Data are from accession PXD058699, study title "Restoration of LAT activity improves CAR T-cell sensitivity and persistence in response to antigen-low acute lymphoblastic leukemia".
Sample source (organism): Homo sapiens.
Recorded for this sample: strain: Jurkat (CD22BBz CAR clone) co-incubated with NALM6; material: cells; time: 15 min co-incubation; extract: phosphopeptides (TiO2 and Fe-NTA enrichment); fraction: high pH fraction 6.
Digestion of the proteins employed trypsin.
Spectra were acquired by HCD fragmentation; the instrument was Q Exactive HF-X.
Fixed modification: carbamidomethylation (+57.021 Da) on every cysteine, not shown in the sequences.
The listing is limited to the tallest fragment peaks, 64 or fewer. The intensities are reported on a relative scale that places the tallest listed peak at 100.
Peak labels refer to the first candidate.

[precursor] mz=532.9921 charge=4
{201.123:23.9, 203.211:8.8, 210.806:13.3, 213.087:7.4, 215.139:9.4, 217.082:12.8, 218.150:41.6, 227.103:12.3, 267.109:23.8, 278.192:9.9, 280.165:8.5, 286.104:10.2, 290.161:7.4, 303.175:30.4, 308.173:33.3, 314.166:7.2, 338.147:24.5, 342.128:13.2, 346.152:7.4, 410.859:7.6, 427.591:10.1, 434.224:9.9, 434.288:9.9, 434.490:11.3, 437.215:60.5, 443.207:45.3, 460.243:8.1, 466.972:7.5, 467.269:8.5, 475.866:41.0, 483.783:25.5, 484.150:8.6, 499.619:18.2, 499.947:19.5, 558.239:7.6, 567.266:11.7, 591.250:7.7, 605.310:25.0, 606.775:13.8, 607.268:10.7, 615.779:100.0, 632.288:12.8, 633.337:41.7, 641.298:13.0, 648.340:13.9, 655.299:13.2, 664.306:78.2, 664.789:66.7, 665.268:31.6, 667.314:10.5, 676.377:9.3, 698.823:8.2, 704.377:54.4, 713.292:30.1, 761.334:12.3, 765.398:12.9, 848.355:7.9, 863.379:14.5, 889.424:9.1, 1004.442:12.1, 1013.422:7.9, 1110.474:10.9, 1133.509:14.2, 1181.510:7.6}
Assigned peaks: 218.15 [y2], 434.22 [y4], 713.29 [y12²⁺], 475.87 [y12³⁺], 308.17 [b3], 437.22 [b4], 633.34 [b6], 704.38 [b7], 201.12 [y2-NH3], 632.29 [y6-H3PO4], 761.33 [y7-H3PO4], 889.42 [y8-H3PO4], 1133.51 [y10-H3PO4], 615.78 [y11-H3PO4²⁺], 664.31 [y12-H3PO4²⁺], 290.16 [b3-H2O], 676.38 [a7], 217.08 [internal ES], 227.10 [internal EP], 267.11 [internal HE], 338.15 [internal AHE], 342.13 [internal PED]
Rank 1: VAHEPVAPPEDKES(+79.97)ESEAK
Posterior probability: 90%
Also possible: VAHEPVAPPEDKESES(+79.97)EAK 10%
Same sequence; the site is what is uncertain.
Chemical formula: C87H138N23O37P; Error: +1.5 ppm; Explained intensity: 53%; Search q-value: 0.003; Source protein: Phosphatidate cytidylyltransferase 2 (CDS2, O95674); Residues: 8-26; Order not shown by the fragments: V1-H3, P5-V6, P8-E15, S16-E17, A18-K19